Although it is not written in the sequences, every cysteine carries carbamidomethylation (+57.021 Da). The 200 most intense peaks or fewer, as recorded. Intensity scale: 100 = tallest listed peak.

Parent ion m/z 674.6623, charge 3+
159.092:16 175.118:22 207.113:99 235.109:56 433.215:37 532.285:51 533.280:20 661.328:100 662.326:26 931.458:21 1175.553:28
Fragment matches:
- y1 +R, 175.12
- y4 +NSG, 433.22
- y5 +V, 532.29
- y6 +E, 661.33
- y9 +NGV, 931.46
- y11 +DE, 1175.55
- b2 +SF, 235.11
- b5 +LQG, 533.28
- a2, 207.11
- imm(W), 159.09
- y6 iso1, 662.33
First choice: SFLQGWKDENGVEVNSGR
Reliability: good
Formula: C87H132N26O30 | Theoretical neutral mass: 2020.9603 Da | Cleavages seen: 8 of 17 | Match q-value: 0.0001

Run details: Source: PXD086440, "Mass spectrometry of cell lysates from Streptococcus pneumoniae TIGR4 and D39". Species listed for the study: Streptococcus pneumoniae TIGR4 and Streptococcus pneumoniae D39. Experimental condition: strain: TIGR4; genotype: wild type; material: cell lysate; extract: size-exclusion fractions 4-5, >10 kDa, SDS-PAGE band. Digestion was done with trypsin. The instrument was Q Exactive HF.